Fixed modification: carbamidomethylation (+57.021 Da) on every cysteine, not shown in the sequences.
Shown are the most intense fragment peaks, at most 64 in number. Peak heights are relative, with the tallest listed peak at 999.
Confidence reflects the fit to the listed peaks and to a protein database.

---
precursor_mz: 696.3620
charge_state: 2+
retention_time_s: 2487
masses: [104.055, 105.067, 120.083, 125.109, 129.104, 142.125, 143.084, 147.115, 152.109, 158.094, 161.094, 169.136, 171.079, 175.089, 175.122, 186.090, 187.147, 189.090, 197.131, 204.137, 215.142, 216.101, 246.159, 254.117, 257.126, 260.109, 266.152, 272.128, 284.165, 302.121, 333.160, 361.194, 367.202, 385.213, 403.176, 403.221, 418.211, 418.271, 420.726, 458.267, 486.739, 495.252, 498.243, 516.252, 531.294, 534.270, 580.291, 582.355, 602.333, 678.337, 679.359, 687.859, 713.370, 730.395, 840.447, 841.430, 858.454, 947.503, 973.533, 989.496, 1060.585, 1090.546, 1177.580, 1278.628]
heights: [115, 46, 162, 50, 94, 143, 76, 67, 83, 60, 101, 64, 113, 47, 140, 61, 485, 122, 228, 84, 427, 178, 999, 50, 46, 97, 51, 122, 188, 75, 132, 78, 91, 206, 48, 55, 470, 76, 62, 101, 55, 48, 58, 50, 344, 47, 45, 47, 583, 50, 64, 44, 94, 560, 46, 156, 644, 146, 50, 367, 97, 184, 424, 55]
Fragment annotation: y1 175.122, y2 246.159, y4 418.211, y5 531.294, y6 602.333, y7 730.395, y8 858.454, y9 989.496, y9^2 495.252, y10 1090.546, y11 1177.580, y12 1278.628, b2 215.142, b4 403.221, b5 534.270, y1-17 158.094, y7-17 713.370, y8-18 840.447, y8-17 841.430, y8-18^2 420.726, y9-17^2 486.739, y11-18^2 580.291, b2-18 197.131, b3-18 284.165, b4-18 385.213, b5-18 516.252, a2 187.147, internal TS-28 161.094, internal TS-18 171.079, internal TS 189.090, internal QQ 257.126, internal MQ 260.109, M immonium 104.055
Peptide: LTSTMQQALGDAR (confidence 99%)
Monoisotopic mass: 1390.6875 Da
Backbone bonds with an ion: 11 of 12
Stretches of unproven order: G10-D11

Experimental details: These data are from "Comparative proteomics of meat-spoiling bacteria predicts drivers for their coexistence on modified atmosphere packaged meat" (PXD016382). Five meat-spoiling bacteria (Brochothrix thermosphacta and four lactic acid bacteria of the genera Carnobacterium and Leuconostoc) were grown in a meat simulation medium under constant aeration with air, 100% N2, 30% CO2/70% O2 or 30% CO2/70% N2. The study asks how oxygen and carbon dioxide reshape each species' proteome, using label-free quantitative proteomics of exponential-phase cells from triplicate cultures. Experimental condition: material: bacterial cells; medium: meat simulation medium; time: exponential growth phase. The protease here was trypsin. Instrument: Q Exactive HF-X; fragmentation: HCD.